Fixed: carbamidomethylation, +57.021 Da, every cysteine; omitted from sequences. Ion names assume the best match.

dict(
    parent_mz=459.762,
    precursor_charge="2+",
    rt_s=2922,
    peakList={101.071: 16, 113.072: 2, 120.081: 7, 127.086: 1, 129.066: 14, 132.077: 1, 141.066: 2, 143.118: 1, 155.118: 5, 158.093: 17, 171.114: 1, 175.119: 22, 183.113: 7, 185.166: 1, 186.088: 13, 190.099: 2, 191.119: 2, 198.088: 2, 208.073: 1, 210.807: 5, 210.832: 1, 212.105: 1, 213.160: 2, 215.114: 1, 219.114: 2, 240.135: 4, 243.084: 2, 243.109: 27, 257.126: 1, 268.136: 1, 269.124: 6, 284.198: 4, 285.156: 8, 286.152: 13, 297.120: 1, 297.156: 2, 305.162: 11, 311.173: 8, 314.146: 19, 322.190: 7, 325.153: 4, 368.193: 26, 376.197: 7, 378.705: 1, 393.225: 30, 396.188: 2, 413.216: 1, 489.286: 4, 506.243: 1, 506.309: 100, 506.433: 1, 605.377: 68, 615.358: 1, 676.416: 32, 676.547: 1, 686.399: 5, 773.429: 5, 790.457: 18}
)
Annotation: y1 +R (175.119), y2 +F (322.190), y3 +A (393.225), y4 +I (506.309), y5 +V (605.377), y6 +A (676.416), y7 +N (790.457), b2 +GA (129.066), b3 +N (243.109), b4 +A (314.146), b5 +V (413.216), y1-17 (158.093), y2-17 (305.162), y3-17 (376.197), y4-17 (489.286), y7-17 (773.429), b4-17 (297.120), b5-17 (396.188), a2 (101.071), a3 (215.114), a4 (286.152), int(AV-28) (143.118), int(AV) (171.114), int(VI-28) (185.166), int(AN) (186.088), int(AF-28) (191.119), int(VI) (213.160), int(AF) (219.114), int(ANA) (257.126), int(AVI) (284.198), int(NAV) (285.156), F immonium (120.081)
Interpretation: GANAVIAFR [very high]
Calculated monoisotopic mass: 917.5083 Da; Share of listed intensity explained: 83%; Bond coverage: 7 of 8; Protein match: UPF0145 protein CD630_17110 (CD630_17110, Q186R7); Position in protein: 73-81; Observed mass: 917.509 Da; Order taken from the database: G1-A2

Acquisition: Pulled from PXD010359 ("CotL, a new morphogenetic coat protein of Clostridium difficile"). In terms of species, the sample is from Clostridioides difficile 630. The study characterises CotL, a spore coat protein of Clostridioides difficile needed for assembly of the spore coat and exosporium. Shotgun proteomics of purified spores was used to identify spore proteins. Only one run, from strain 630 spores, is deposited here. Conditions of this sample: strain: 630; material: spores; extract: total spore proteins, urea 8 M. Digestion was done with trypsin. Acquisition: HCD on Q Exactive HF.